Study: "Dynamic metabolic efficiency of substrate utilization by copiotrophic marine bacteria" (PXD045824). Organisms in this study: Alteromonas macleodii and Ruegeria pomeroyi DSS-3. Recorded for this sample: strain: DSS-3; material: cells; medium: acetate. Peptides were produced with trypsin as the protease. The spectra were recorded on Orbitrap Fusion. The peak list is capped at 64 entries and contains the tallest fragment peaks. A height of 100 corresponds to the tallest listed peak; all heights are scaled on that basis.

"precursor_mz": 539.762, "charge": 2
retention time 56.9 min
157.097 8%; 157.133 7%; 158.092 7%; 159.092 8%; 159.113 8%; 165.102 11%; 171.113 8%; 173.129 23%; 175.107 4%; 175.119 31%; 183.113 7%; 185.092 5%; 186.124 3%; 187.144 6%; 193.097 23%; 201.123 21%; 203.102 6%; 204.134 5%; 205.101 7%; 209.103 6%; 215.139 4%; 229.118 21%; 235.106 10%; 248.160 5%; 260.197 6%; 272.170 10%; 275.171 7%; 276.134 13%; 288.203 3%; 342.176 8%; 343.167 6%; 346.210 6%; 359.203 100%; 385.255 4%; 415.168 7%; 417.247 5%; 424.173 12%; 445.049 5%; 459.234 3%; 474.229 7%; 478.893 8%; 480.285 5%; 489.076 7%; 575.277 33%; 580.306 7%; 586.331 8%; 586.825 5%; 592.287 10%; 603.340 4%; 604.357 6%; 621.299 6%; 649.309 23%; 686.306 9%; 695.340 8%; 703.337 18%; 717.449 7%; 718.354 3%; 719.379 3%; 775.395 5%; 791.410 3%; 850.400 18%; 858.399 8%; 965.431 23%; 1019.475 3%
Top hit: IDFQTDPSR [confident, 99%]
Modified residues: none; Molecular formula: C46H71N13O17; Calculated monoisotopic mass: 1077.5091 Da; Bonds covered: 7 of 8; Protein: Enoyl-CoA hydratase/isomerase family protein (SPO3700, Q5LM64); Location: 5-13; Protein's organism: Ruegeria pomeroyi; Order not shown by the fragments: P7-S8
Explained peaks:
int PS-CO: 157.097
y1-NH3: 158.092
y1: 175.119
int PS: 185.092
a2: 201.123
b2: 229.118
int FQ: 276.134
y3-NH3: 342.176
y6-H2O²⁺: 343.167
y3: 359.203
y4: 474.229
y5: 575.277
y6-NH3: 686.306
y6: 703.337
y7: 850.400
y8: 965.431
Likely interfering peptide: GYYDYAAGAK (2+, m/z 539.74): y3 275.171, y4 346.210, y5 417.247, y6 580.306, y7 695.340, y8 858.399